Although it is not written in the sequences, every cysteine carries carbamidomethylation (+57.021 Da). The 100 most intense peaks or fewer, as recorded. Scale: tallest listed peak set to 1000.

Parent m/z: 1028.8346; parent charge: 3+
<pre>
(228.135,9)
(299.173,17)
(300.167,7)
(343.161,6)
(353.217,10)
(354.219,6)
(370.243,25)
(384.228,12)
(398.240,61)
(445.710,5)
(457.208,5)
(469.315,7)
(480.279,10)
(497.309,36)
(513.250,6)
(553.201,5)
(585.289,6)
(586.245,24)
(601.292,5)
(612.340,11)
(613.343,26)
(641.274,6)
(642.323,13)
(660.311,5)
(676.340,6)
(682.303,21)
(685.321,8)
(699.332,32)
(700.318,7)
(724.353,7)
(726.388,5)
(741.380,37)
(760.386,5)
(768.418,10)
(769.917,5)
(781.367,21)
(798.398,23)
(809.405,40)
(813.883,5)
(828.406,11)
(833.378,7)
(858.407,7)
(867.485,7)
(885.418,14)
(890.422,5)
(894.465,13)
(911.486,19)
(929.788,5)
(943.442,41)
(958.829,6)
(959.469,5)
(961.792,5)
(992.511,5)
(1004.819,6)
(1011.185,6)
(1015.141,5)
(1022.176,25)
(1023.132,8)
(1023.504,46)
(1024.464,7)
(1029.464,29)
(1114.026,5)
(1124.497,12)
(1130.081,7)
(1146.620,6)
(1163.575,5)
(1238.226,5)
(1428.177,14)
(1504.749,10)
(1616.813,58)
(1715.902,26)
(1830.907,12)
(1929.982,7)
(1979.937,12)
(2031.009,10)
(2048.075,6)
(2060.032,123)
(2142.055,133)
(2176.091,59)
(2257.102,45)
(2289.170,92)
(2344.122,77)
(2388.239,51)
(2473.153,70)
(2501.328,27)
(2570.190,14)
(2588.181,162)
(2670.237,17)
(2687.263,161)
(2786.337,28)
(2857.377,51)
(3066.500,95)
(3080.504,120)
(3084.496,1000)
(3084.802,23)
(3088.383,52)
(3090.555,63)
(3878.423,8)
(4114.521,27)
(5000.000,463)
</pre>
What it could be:
#1 LNAVVDESDPDVDVPNIYHAFQTAEGIR (0.65)
#2 LNAVVDESDPDVDVPNIYHAFQTAEGLR (0.25)
Mass alone cannot separate the I and L versions.
Ion assignments, taking the likeliest candidate:
b2+	228.135
b3+	299.173
a4+	370.243
internal-NAVV	384.228
b4+	398.240
a5+	469.315
b5-NH3+	480.279
b5+	497.309
b6+	612.340
b7-NH3+	724.353
b7+	741.380
y13++	760.386
b8+	828.406
b9+	943.442
y9+	992.511
y21-H2O++	1163.575
y14+	1616.813
y15+	1715.902
y16+	1830.907
y17+	1929.982
y19+	2142.055
y20+	2257.102
y21+	2344.122
y22+	2473.153
y23-H2O+	2570.190
y23+	2588.181
y24-NH3+	2670.237
y24+	2687.263
y25+	2786.337
y26+	2857.377
precursor+	3084.496

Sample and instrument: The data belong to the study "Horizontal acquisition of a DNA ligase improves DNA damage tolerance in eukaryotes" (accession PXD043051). The biological material was derived from Adineta vaga. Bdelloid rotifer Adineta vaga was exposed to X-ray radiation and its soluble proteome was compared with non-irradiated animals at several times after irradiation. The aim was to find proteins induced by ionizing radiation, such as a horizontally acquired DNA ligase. Protease for the digest: trypsin. Mass spectrometer: timsTOF Pro.